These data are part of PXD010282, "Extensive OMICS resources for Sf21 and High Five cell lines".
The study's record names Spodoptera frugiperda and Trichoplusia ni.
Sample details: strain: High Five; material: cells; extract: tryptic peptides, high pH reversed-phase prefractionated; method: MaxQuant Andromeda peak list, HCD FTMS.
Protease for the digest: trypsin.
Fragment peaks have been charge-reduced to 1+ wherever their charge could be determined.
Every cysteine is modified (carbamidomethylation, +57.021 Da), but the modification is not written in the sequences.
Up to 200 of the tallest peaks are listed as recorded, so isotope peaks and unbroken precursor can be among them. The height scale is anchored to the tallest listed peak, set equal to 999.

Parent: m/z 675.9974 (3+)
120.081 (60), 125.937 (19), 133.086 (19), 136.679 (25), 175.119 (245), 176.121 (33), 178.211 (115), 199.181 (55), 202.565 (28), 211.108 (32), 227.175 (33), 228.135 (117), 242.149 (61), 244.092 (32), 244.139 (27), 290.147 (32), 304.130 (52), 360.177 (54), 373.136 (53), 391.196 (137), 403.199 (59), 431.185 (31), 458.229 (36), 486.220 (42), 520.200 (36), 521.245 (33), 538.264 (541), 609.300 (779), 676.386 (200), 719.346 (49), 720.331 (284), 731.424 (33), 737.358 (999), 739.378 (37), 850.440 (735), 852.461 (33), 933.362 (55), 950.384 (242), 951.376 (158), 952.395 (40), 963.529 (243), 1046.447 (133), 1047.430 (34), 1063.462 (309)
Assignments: 120.081 (imm F), 175.119 (y_1), 176.121 (y_1 M+1), 199.181 (internal LL-28), 211.108 (b_2-17), 227.175 (internal LL), 228.135 (b_2), 242.149 (internal LQ), 244.092 (internal NE), 290.147 (y_2), 360.177 (y_6-18(2+)), 373.136 (internal NEE), 391.196 (y_3), 458.229 (a_4), 486.220 (b_4), 521.245 (y_4-17), 538.264 (y_4), 609.300 (y_5), 719.346 (y_6-18), 720.331 (y_6-17), 737.358 (y_6), 850.440 (y_7), 933.362 (b_8-17), 950.384 (b_8), 963.529 (y_8), 1046.447 (b_9-17), 1063.462 (b_9)
Ranking:
- LNEEFDSDLLLQAFTDR [confident, 99%]
Chemical formula: C89H136N22O32; Calculated monoisotopic mass: 2024.9691 Da; Explained intensity: 85%; Bond coverage: 11 of 16; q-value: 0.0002